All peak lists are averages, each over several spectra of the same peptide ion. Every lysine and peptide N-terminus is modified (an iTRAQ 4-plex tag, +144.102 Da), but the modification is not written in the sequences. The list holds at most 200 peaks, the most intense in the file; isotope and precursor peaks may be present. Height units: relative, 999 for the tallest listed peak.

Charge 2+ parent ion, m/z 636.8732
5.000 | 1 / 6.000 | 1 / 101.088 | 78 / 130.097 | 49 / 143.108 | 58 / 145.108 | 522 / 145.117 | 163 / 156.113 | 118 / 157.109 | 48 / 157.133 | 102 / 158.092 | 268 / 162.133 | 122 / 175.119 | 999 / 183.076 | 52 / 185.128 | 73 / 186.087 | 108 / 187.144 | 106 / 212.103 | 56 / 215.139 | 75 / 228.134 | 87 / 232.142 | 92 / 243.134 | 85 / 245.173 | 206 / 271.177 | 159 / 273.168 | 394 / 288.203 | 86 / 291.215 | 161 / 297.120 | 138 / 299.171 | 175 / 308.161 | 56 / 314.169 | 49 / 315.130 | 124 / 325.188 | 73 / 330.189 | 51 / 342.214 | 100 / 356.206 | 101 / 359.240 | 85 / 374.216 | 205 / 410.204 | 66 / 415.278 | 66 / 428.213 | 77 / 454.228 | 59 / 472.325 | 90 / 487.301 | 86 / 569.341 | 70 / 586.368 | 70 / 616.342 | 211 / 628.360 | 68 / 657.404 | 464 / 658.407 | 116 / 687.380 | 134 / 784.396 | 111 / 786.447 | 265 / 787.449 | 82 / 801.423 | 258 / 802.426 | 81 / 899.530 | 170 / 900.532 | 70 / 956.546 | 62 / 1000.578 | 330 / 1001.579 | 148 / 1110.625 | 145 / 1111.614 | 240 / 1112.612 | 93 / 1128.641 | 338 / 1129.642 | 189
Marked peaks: 175.12: y1, 288.20: y2, 359.24: y3, 472.33: y4, 586.37: y5, 657.40: y6, 786.45: y7, 899.53: y8, 1000.58: y9, 273.17: b1, 374.22: b2, 487.30: b3, 616.34: b4, 687.38: b5, 801.42: b6, 157.11: y1-H2O, 158.09: y1-NH3, 271.18: y2-NH3, 342.21: y3-NH3, 569.34: y5-NH3, 356.21: b2-H2O, 784.40: b6-NH3, 245.17: a1, 628.36: p-NH3++, 157.13: int. LA-CO, 185.13: int. LA, 186.09: int. AN, 187.14: int. TI-CO, 215.14: int. TI, 228.13: int. NL, 243.13: int. IE, 297.12: int. EAN-H2O, 299.17: int. ANL, 314.17: int. IEA, 315.13: int. EAN, 428.21: int. IEAN, 145.11: tag ion, 658.41: y6 13C, 787.45: y7 13C, 802.43: b6 13C, 900.53: y8 13C, 1001.58: y9 13C
Candidate: QTIEANLALR
Match confidence: confident
Other candidates: nothing close
Formula: C52[13C]3H97N16[15N]O17 | Backbone bonds with an ion: 9 of 9 | Protein match: ATP synthase epsilon chain, chloroplastic (atpE, P09468) | Protein positions: 111-120 | Residues the ladder does not order: none

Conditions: The sample originates from Arabidopsis thaliana. Fragmentation technique: HCD.